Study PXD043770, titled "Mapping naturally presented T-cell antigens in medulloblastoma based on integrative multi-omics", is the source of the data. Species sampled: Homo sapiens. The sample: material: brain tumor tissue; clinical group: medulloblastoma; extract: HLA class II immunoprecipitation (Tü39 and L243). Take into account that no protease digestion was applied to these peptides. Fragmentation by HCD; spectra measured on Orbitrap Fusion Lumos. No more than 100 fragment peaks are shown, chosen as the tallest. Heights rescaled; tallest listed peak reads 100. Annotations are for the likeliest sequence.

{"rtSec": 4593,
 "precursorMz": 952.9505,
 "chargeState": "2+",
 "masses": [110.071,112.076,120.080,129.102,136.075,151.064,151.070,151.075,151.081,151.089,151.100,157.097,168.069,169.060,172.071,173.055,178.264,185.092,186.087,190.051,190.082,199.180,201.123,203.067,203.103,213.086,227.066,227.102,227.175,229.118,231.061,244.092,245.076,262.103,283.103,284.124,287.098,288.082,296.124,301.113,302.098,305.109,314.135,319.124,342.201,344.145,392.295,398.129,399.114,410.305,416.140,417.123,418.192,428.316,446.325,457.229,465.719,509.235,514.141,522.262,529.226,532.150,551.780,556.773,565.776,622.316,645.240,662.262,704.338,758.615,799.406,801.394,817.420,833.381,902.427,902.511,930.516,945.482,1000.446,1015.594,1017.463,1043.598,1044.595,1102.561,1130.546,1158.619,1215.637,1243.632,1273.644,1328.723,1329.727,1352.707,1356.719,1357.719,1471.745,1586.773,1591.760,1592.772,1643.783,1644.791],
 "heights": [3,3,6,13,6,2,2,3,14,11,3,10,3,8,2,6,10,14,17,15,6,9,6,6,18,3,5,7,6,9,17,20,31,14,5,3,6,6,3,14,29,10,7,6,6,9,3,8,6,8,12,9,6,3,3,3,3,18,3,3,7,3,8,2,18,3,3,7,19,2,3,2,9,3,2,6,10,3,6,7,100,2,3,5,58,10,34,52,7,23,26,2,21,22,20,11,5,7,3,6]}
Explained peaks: 120.080 -> imm(F), 157.097 -> a2, 173.055 -> internal DG, 185.092 -> b2, 186.087 -> internal GQ, 199.180 -> internal LL-28, 201.123 -> internal DL-28, 203.067 -> internal DD-28, 227.102 -> internal PE, 227.175 -> internal LL, 229.118 -> internal DL, 231.061 -> internal DD, 244.092 -> y2-18, 245.076 -> y2-17, 262.103 -> y2, 288.082 -> internal DDG, 296.124 -> b3-18, 301.113 -> y3-18, 302.098 -> y3-17, 314.135 -> b3, 319.124 -> y3, 342.201 -> internal DLL, 344.145 -> internal LDD, 416.140 -> y4-18, 417.123 -> y4-17, 457.229 -> internal LLDD, 509.235 -> b9(2+), 532.150 -> y5-17, 556.773 -> b10-18(2+), 565.776 -> b10(2+), 622.316 -> b11(2+), 645.240 -> y6-17, 662.262 -> y6, 704.338 -> internal PRSFTD, 801.394 -> b7, 1017.463 -> b9, 1130.546 -> b10, 1215.637 -> a11, 1243.632 -> b11, 1328.723 -> a12, 1329.727 -> a12 iso1, 1356.719 -> b12, 1357.719 -> b12 iso1, 1471.745 -> b13, 1586.773 -> b14, 1591.760 -> y14, 1592.772 -> y14 iso1, 1643.783 -> b15, 1644.791 -> b15 iso1
Top candidate: SPEPRSFTDLLLDDGQD, probability 99%
Molecular formula: C81H125N21O32
Monoisotopic mass: 1903.8800 Da
Error: +3.4 ppm
Matched intensity: 72%
Bonds covered: 10 of 16
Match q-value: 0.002
Order not shown by the fragments: S1-P2, P4-F7, T8-D9, Q16-D17